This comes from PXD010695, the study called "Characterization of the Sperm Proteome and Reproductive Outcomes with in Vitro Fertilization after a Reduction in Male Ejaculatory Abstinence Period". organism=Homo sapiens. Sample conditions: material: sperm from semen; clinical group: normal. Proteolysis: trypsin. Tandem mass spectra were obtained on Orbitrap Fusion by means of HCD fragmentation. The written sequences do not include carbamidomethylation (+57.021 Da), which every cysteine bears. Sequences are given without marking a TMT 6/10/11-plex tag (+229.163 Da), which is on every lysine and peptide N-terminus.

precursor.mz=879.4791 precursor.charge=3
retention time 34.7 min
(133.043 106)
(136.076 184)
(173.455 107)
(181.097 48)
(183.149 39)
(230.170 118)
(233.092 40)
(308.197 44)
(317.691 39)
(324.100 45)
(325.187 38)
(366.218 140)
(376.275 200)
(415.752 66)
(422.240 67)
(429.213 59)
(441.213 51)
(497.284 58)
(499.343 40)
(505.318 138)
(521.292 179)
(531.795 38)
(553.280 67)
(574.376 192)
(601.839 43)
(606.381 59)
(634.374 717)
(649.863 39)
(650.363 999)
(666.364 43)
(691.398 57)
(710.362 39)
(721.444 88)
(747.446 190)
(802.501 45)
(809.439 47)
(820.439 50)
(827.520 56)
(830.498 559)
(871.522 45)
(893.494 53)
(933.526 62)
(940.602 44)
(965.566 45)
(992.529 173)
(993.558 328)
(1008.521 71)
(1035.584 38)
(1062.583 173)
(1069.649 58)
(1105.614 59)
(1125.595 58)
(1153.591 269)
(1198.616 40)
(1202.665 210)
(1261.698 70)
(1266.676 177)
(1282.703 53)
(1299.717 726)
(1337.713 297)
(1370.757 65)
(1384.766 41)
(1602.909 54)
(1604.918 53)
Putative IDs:
* YQLPVYCLAPPINMIEEK, 99%
Modified residues: only the fixed ones; Molecular formula: C116[13C]8H196N24[15N]2O32S2; Calculated monoisotopic mass: 2635.4159 Da; Intensity explained: 75%; Backbone bonds with an ion: 13 of 17; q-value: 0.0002; Species: Homo sapiens; Residues whose order the peaks leave open: Y1-Q2, P4-V5, N13-M14, I15-E16
Peak labels:
- 650.36: y9(2+)
- 1299.72: y9
- 634.37: b3
- 830.50: b5
- 993.56: b6
- 1337.71: b9
- 1153.59: b7
- 1202.67: y8
- 376.28: y1
- 747.45: y4
- 136.08: imm Y
- 521.29: b2
- 1266.68: b8
- 992.53: y6
- 505.32: y2
- 230.17: whole tag
- 133.04: imm C(cam)
- 553.28: internal-PPINM
- 422.24: internal-PPIN
- 1370.76: y10
- 606.38: a3
- 1105.61: y7
- 1125.60: a7
- 1282.70: y9-17
- 802.50: a5
- 324.10: internal-YC
- 965.57: a6
- 308.20: internal-PPI
- 666.36: internal-PPINMI
- 601.84: y8(2+)
- 325.19: internal-PIN